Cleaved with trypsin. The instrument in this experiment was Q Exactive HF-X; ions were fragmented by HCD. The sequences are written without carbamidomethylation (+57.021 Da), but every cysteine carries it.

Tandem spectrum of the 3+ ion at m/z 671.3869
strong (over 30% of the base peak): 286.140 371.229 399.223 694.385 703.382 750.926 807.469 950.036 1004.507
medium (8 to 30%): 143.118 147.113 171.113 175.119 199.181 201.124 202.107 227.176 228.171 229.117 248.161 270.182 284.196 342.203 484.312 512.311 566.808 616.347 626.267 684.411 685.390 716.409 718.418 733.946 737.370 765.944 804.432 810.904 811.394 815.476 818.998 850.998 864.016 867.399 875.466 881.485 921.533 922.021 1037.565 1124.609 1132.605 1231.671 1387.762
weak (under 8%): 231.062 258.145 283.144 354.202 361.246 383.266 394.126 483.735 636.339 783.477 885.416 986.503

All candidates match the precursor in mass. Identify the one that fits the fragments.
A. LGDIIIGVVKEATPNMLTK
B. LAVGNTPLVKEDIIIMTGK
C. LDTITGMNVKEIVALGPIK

A fits best.

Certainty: 99%
Peak annotations:
| m/z | ion |
|---|---|
| 143.118 | a2 |
| 147.113 | y1 |
| 171.113 | b2 |
| 199.181 | internal-II-CO |
| 201.124 | internal-DI-CO |
| 227.176 | internal-II |
| 228.171 | internal-VK |
| 229.117 | internal-DI |
| 248.161 | y2 |
| 258.145 | a3 |
| 270.182 | internal-IGV |
| 284.196 | internal-IIG |
| 286.140 | b3 |
| 342.203 | internal-DII |
| 361.246 | y3 |
| 371.229 | a4 |
| 383.266 | internal-IIGV |
| 399.223 | b4 |
| 484.312 | a5 |
| 512.311 | b5 |
| 566.808 | y10 2+ |
| 694.385 | y13 2+ |
| 703.382 | y6 |
| 750.926 | y14 2+ |
| 804.432 | y7 |
| 807.469 | y15 2+ |
| 864.016 | y16 2+ |
| 875.466 | y8 |
| 921.533 | y17 2+ |
| 950.036 | y18 2+ |
| 986.503 | y9-H2O |
| 1004.507 | y9 |
| 1132.605 | y10 |
| 1231.671 | y11 |
| 1387.762 | y13 |